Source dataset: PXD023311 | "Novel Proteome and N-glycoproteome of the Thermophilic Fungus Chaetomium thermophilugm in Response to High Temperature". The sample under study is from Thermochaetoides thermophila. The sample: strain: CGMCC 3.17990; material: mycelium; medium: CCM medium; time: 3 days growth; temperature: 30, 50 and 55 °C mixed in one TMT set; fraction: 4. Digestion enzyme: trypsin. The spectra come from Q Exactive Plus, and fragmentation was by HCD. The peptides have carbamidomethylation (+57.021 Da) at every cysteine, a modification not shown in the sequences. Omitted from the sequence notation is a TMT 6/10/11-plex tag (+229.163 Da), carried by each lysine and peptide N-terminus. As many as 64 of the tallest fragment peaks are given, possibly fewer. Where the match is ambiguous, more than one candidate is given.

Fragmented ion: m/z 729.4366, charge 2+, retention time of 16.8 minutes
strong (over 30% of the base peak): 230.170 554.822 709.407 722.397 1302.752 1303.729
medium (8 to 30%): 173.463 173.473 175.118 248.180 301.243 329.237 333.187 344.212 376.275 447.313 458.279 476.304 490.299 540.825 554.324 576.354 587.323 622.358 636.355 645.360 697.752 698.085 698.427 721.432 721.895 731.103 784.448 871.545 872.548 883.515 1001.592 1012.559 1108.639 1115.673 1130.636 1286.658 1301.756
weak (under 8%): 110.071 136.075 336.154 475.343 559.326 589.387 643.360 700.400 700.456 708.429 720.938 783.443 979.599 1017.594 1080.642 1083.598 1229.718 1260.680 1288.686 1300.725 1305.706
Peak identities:
376.28: y1
447.31: y2
576.35: y3
871.55: y6
329.24: b1
458.28: b2
587.32: b3
783.44: b5
301.24: a1
559.33: a3
230.17: whole tag
First choice: VEEPVVEAK
Chance of being right: 0.90
Other possibilities: none found
Backbone bonds with an ion: 7 of 8 | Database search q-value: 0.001 | From protein: Uncharacterized protein (CTHT_0052820, G0SDS5) | Position in protein: 4757-4765 | Observed mass: 1456.859 Da